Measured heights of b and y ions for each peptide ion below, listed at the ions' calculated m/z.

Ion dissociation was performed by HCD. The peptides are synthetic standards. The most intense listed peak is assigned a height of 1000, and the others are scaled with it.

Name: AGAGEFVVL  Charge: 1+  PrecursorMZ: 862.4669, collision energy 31
(731.372 230) b8
(632.304 950) b7
(533.235 1000) b6
(477.307 30) y4
(386.167 670) b5
(257.124 170) b4
(231.170 230) y2
(200.103 100) b3
(132.102 40) y1
(129.066 60) b2

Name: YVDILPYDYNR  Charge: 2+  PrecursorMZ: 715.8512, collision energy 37
(1267.632 10) y10
(1168.563 200) y9
(1053.536 100) y8
(940.452 230) y7
(827.368 900) y6
(730.315 60) y5
(567.252 70) y4
(491.250 70) b4
(452.225 540) y3
(414.188 40) y6++
(378.166 1000) b3
(289.162 40) y2
(263.139 350) b2
(175.119 160) y1

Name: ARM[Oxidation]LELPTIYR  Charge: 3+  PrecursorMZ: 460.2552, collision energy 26
(762.451 60) y6
(730.392 500) b6
(649.367 1000) y5
(617.308 850) b5
(552.314 320) y4
(488.265 130) b4
(451.266 170) y3
(414.226 20) b7++
(381.729 30) y6++
(375.181 40) b3
(365.699 70) b6++
(338.182 70) y2
(325.187 810) y5++
(309.157 180) b5++
(244.636 10) b4++
(175.119 30) y1

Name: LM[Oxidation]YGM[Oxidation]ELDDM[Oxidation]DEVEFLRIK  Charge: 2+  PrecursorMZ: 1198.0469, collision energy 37
(1525.720 100) y12
(1295.666 190) y10
(1148.631 440) y9
(1033.604 1000) y8
(904.561 630) y7
(805.493 600) y6
(676.450 800) y5
(529.382 280) y4
(481.212 150) b4
(416.298 350) y3
(261.127 720) b2

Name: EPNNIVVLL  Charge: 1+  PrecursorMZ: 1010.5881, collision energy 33
(766.409 212) b7
(667.341 606) b6
(568.273 1000) b5
(455.188 727) b4
(341.146 91) b3
(245.186 121) y2

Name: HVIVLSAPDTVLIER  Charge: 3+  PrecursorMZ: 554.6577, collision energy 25
(1100.595 20) y10
(1033.568 40) b10
(1013.563 10) y9
(942.525 420) y8
(932.520 20) b9
(845.473 140) y7
(730.446 160) y6
(720.440 350) b7
(649.403 150) b6
(629.398 140) y5
(623.364 10) b12++
(566.822 20) b11++
(562.371 140) b5
(530.330 390) y4
(517.287 60) b10++
(507.285 60) y9++
(471.766 1000) y8++
(449.287 120) b4
(417.246 170) y3
(350.219 40) b3
(325.205 30) b6++
(304.162 50) y2
(237.135 40) b2
(175.119 20) y1

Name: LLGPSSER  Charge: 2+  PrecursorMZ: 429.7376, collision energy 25
(745.384 100) y7
(632.300 1000) y6
(575.278 110) y5
(478.226 40) y4
(391.194 10) y3
(373.196 40) y7++
(316.654 110) y6++
(288.143 100) y5++
(284.197 40) b3
(227.175 200) b2
(175.119 10) y1